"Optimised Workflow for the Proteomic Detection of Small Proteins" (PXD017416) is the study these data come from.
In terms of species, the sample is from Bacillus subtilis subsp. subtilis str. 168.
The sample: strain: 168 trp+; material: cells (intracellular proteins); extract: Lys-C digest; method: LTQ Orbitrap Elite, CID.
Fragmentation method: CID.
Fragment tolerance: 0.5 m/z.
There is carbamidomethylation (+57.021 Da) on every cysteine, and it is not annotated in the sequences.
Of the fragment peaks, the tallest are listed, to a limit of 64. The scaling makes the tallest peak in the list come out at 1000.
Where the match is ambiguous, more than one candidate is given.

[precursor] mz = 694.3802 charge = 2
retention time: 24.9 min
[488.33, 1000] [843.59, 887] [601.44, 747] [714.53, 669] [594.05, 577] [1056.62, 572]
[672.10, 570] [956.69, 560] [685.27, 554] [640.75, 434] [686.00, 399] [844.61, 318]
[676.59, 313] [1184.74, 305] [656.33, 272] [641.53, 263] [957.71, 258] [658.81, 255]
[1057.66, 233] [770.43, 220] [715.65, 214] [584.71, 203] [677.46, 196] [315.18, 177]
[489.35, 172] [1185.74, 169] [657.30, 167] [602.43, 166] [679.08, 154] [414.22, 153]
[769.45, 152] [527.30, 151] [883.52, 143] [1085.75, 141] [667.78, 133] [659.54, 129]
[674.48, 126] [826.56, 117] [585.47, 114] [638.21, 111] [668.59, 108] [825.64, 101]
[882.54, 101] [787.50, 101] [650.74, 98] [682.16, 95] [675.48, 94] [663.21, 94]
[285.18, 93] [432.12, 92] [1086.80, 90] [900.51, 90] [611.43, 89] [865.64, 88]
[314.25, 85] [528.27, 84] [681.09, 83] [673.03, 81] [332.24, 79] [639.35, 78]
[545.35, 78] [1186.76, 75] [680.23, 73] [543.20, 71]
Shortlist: no peptide assigned
Measured neutral mass: 1386.746 Da